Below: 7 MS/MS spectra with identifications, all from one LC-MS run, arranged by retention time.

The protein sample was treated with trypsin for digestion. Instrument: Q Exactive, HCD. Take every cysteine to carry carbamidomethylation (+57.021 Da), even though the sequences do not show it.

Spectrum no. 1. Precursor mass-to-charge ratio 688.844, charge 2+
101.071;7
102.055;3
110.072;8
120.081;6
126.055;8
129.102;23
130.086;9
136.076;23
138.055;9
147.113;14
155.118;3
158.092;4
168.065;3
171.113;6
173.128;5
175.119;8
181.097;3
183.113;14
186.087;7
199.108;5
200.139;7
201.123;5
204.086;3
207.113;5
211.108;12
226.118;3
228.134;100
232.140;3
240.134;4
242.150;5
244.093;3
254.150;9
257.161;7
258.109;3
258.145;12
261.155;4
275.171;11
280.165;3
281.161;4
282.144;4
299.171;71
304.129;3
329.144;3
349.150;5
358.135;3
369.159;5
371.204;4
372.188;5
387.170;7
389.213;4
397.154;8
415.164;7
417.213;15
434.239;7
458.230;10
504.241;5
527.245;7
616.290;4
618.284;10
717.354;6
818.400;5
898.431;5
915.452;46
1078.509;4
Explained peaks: y1 +K at 147.113 | y2 +N at 261.155 | y3 +Q at 389.213 | y4 +D at 504.241 | y5 +N at 618.284 | y6 +V at 717.354 | y7 +T at 818.400 | y8 +P at 915.452 | y8++ at 458.230 | y9 +Y at 1078.509 | b2 +LN at 228.134 | b3 +A at 299.171 | y1-H2O at 129.102 | y1-NH3 at 130.086 | y3-H2O at 371.204 | y3-NH3 at 372.188 | y8-NH3 at 898.431 | b2-NH3 at 211.108 | b3-H2O at 281.161 | b3-NH3 at 282.144 | a2 at 200.139 | int NA-CO at 158.092 | int PT-CO at 171.113 | int TV-CO at 173.128 | int PT-H2O at 181.097 | int TV-H2O at 183.113 | int NA at 186.087 | int PT at 199.108 | int TV at 201.123 | int DQ at 244.093 | int VND at 329.144 | int NAY at 349.150 | int NDQ at 358.135 | int PTVND at 527.245 | Imm-Q at 101.071 | Imm-Y at 136.076
Ranked matches:
* LNAYPTVNDQNK (confidence 0.99)
Modified residues: none

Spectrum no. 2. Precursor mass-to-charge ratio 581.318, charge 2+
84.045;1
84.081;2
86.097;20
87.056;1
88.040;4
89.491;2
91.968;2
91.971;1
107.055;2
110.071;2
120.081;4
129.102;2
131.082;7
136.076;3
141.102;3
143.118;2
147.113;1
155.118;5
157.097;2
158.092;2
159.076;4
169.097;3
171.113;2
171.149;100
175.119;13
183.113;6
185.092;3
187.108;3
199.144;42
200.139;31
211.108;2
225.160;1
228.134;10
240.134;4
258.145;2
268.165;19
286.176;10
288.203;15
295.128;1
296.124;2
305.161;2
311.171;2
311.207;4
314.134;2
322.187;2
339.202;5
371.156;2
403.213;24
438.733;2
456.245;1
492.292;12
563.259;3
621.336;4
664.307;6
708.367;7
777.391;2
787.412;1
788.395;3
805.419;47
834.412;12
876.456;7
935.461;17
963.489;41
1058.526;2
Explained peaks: y1 +R at 175.119 | y2 +F at 322.187 | y4 +GL at 492.292 | y5 +E at 621.336 | y5++ at 311.171 | y6 +S at 708.367 | y7 +P at 805.419 | y7++ at 403.213 | y8 +A at 876.456 | y8++ at 438.733 | y9 +S at 963.489 | b2 +VV at 199.144 | b3 +S at 286.176 | y1-NH3 at 158.092 | y2-NH3 at 305.161 | y7-H2O at 787.412 | y7-NH3 at 788.395 | b3-H2O at 268.165 | b4-H2O at 339.202 | a2 at 171.149 | int SA-CO at 131.082 | int AP-CO at 141.102 | int GL-CO at 143.118 | int PS-CO at 157.097 | int SA at 159.076 | int AP at 169.097 | int GL at 171.113 | int PS at 185.092 | int VS at 187.108 | int VSA-H2O at 240.134 | int VSA at 258.145 | int PSE-H2O at 296.124 | int PSE at 314.134 | int PSEG at 371.156 | Imm-E-H2O at 84.045 | Imm-L/I at 86.097 | Imm-F at 120.081
Ranked matches:
* VVSAPSEGLFR (confidence 0.99)
Modified residues: none

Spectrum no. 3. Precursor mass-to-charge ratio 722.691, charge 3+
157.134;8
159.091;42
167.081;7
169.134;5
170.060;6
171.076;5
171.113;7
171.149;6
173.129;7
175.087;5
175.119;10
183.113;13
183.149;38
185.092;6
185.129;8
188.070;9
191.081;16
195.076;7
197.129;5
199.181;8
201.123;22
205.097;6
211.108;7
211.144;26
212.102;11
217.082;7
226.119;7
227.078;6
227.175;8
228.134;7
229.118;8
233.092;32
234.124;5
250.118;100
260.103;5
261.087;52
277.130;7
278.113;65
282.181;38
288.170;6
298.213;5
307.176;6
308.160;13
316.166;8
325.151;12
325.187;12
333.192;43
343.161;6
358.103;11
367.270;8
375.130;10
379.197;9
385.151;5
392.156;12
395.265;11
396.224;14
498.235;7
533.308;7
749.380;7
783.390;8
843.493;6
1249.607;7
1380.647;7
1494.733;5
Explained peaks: y2 +WK at 333.192 | y4 +TV at 533.308 | y6 +SE at 749.380 | y10 at 1249.607 | y11 +M at 1380.647 | b2 +NY at 278.113 | b3 +N at 392.156 | y2-NH3 at 316.166 | b2-H2O at 260.103 | b2-NH3 at 261.087 | b3-NH3 at 375.130 | a2 at 250.118 | int LA-CO at 157.134 | int TV-CO at 173.129 | int TV-H2O at 183.113 | int PL-CO at 183.149 | int LA at 185.129 | int TV at 201.123 | int PL at 211.144 | int NP at 212.102 | int SE at 217.082 | int PLA at 282.181 | int LAL at 298.213 | int NPL at 325.187 | int PLAL at 395.265 | int NPLA at 396.224 | Imm-W at 159.091
Ranked matches:
* NYNPLALMEENKSETVWK (confidence 0.90)
Modified residues: none

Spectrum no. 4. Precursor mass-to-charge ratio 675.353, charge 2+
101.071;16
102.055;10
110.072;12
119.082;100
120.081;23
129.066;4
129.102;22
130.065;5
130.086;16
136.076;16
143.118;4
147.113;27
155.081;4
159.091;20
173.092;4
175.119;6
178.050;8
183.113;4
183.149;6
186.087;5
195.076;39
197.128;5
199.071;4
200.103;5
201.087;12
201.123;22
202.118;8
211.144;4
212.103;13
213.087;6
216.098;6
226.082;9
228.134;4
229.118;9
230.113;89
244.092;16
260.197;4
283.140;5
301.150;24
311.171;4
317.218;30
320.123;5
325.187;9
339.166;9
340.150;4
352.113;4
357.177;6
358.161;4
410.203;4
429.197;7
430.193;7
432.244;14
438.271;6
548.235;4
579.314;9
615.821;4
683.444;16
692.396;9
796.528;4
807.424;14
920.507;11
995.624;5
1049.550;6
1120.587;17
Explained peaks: y1 +K at 147.113 | y2 +I at 260.197 | y3 +G at 317.218 | y4 +D at 432.244 | y5 +F at 579.314 | y6 +L at 692.396 | y7 +D at 807.424 | y8 +I at 920.507 | y9 +E at 1049.550 | y10 +A at 1120.587 | b2 +TQ at 230.113 | b3 +A at 301.150 | b4 +E at 430.193 | y1-H2O at 129.102 | y1-NH3 at 130.086 | y11-H2O++ at 615.821 | b2-H2O at 212.103 | b2-NH3 at 213.087 | b3-H2O at 283.140 | a2 at 202.118 | int AE-CO at 173.092 | int QA at 200.103 | int AE at 201.087 | int ID-CO at 201.123 | int ID at 229.118 | int FDG at 320.123 | int EID-H2O at 340.150 | int EID at 358.161 | int AEID at 429.197 | Imm-Q at 101.071 | Imm-E at 102.055 | Imm-F at 120.081
Ranked matches:
* TQAEIDLFDGIK (confidence 0.99)
Modified residues: none

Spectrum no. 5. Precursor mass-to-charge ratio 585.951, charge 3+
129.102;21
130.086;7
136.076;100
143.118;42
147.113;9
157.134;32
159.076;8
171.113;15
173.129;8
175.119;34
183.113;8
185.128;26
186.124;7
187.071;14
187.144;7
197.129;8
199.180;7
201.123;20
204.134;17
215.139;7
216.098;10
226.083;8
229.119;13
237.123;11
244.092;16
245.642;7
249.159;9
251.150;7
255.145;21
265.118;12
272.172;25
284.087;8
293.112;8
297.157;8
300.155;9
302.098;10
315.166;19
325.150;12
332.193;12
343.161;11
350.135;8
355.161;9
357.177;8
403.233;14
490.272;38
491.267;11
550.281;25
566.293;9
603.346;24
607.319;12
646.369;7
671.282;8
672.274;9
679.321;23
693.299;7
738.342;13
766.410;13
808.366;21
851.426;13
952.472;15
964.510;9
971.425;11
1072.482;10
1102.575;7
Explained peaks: y1 +R at 175.119 | y2 +P at 272.172 | y4 +FM at 550.281 | y5 +E at 679.321 | y6 +E at 808.366 | y7 +Y at 971.425 | y8 +T at 1072.482 | b2 +AV at 171.113 | b3 +E at 300.155 | b4 +G at 357.177 | y2-NH3 at 255.145 | a2 at 143.118 | int EGD-H2O at 284.087 | int EGD at 302.098 | Imm-Y at 136.076
Ranked matches:
* AVEGDVLTYEEFMPR (confidence 0.90)
Modified residues: none

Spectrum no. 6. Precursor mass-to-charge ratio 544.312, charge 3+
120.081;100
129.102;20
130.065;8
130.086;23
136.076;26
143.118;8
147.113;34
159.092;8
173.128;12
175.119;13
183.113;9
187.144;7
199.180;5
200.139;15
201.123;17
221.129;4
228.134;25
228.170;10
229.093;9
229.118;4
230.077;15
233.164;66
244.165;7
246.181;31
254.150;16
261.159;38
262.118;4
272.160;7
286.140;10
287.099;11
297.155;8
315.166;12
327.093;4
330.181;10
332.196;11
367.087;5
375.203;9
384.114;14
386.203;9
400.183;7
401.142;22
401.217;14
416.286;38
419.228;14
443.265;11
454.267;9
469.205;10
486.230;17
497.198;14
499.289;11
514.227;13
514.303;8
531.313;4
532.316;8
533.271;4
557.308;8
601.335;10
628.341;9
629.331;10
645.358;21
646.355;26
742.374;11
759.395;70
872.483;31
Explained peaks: y1 +K at 147.113 | y2 +V at 246.181 | y4 +GI at 416.286 | y5 +D at 531.313 | y6 +N at 645.358 | y7 +N at 759.395 | y8 +L at 872.483 | b2 +FL at 261.159 | b3 +A at 332.196 | b4 +S at 419.228 | b5 +L at 532.316 | b6 +N at 646.355 | y1-H2O at 129.102 | y1-NH3 at 130.086 | y2-H2O at 228.170 | y7-NH3 at 742.374 | b4-H2O at 401.217 | b5-H2O at 514.303 | b6-H2O at 628.341 | b6-NH3 at 629.331 | a2 at 233.164 | int SL-CO at 173.128 | int SL-H2O at 183.113 | int LN-CO at 200.139 | int SL at 201.123 | int LN at 228.134 | int NN at 229.093 | int ND at 230.077 | int LAS-H2O at 254.150 | int LAS at 272.160 | int DGI at 286.140 | int NDG at 287.099 | int SLN-H2O at 297.155 | int SLN at 315.166 | int ASLN at 386.203 | int NDGI at 400.183 | int NNDG at 401.142 | Imm-F at 120.081
Ranked matches:
* FLASLNILNNDGIVK (confidence 0.99)
Modified residues: none

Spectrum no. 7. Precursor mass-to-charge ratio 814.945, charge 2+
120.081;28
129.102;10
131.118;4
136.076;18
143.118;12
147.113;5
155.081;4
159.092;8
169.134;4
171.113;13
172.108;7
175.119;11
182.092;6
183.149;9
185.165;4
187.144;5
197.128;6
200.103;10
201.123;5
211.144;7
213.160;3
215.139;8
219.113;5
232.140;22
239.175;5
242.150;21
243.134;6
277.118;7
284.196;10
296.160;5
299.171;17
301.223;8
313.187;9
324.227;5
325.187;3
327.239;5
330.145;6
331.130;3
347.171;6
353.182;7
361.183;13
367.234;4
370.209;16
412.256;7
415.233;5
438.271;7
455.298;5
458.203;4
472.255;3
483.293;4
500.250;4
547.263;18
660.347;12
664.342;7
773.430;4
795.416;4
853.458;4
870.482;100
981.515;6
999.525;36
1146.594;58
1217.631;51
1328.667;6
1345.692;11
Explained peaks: y1 +R at 175.119 | y2 +G at 232.140 | y3 +E at 361.183 | y4 +W at 547.263 | y5 +L at 660.347 | y6 +I at 773.430 | y7 +P at 870.482 | y8 +E at 999.525 | y9 +F at 1146.594 | y10 +A at 1217.631 | y11 +Q at 1345.692 | b2 +LG at 171.113 | b3 +I at 284.196 | b4 +Q at 412.256 | b5 +A at 483.293 | y7-NH3 at 853.458 | y8-H2O at 981.515 | y11-NH3 at 1328.667 | y11-H2O++ at 664.342 | a2 at 143.118 | a5 at 455.298 | int QA-CO at 172.108 | int PI-CO at 183.149 | int QA at 200.103 | int PI at 211.144 | int AF at 219.113 | int IQ at 242.150 | int FE at 277.118 | int GIQ at 299.171 | int IQA at 313.187 | int PIL at 324.227 | int QAF at 347.171 | int GIQA at 370.209 | Imm-F at 120.081 | Imm-W at 159.092
Ranked matches:
* LGIQAFEPILWEGR (confidence 0.99)
Modified residues: none